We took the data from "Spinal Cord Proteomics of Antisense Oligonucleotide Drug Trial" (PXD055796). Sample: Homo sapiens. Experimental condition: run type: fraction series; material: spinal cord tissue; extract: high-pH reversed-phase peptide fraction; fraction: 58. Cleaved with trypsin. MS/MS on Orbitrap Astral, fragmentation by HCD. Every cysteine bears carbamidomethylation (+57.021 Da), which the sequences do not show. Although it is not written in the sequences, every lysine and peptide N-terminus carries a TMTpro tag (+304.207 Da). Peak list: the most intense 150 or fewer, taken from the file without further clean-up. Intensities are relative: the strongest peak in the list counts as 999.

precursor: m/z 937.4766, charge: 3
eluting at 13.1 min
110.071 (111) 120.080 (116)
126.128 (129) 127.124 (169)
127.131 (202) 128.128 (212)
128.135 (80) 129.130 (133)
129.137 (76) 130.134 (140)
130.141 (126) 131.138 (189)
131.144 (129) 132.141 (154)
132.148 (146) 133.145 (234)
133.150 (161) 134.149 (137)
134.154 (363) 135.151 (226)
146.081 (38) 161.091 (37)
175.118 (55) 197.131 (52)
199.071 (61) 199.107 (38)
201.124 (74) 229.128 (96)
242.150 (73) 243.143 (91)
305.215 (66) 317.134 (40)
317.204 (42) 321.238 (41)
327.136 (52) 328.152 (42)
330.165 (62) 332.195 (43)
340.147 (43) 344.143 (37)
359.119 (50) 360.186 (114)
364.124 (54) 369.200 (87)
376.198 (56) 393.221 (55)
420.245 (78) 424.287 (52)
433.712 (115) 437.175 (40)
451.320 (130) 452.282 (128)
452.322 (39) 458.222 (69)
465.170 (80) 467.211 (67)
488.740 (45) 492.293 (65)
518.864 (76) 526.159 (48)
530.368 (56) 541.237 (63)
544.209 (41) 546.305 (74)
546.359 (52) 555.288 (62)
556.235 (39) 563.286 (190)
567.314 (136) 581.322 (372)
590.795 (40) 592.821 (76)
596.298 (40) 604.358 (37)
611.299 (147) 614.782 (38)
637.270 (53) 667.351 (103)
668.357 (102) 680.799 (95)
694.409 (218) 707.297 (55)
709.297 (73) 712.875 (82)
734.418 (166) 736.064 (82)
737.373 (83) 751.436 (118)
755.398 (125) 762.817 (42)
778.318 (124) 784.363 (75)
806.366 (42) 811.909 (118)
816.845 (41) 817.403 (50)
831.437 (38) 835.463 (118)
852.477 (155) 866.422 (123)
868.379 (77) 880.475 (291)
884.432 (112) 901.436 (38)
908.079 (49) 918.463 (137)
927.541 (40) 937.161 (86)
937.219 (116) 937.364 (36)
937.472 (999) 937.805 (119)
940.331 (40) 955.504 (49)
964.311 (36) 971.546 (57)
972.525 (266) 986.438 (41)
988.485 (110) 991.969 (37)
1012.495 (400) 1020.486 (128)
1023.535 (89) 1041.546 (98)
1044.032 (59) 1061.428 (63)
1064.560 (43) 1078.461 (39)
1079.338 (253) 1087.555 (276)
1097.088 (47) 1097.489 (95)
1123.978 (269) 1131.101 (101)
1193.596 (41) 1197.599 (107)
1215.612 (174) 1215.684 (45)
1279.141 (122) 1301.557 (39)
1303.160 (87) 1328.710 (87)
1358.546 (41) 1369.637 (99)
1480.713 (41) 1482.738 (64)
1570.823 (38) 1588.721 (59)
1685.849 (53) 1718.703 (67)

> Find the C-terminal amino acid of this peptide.
R, arginine.

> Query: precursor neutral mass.
Subtract 1.00728 from the m/z and multiply the result by 3: 2809.408 Da.

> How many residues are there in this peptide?
21 residues.

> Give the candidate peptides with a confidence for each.
* DFTSEQIDEILQN(deam)HTEIVFAR, probability 98%

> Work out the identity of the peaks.
175.118 y_1 +R
393.221 y_3 +FA
492.293 y_4 +V
734.418 y_6 +EI
835.463 y_7 +T
972.525 y_8 +H
1087.555 y_9 +N(deam)
1215.612 y_10 +Q
1328.710 y_11 +L
1570.823 y_13 +EI
1685.849 y_14 +D
420.245 b_1 +D
567.314 b_2 +F
755.398 b_4 +TS
884.432 b_5 +E
1012.495 b_6 +Q
1369.637 b_9 +IDE
1482.738 b_10 +I
988.485 b_14^2
229.128 y_2-17
376.198 y_3-17
955.504 y_8-17
1197.599 y_10-18
712.875 y_12-17^2
737.373 b_4-18
866.422 b_5-18
937.472 precursor^3
458.222 int. SEQI
110.071 immonium H
120.080 immonium F
305.215 intact tag
126.128 tag reporter
127.124 tag reporter
127.131 tag reporter
128.128 tag reporter
128.135 tag reporter
129.130 tag reporter
129.137 tag reporter
130.134 tag reporter
130.141 tag reporter
131.138 tag reporter
131.144 tag reporter
132.141 tag reporter
132.148 tag reporter
133.145 tag reporter
133.150 tag reporter
134.149 tag reporter
134.154 tag reporter
135.151 tag reporter
937.805 precursor^3 iso1

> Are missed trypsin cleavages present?
There are none.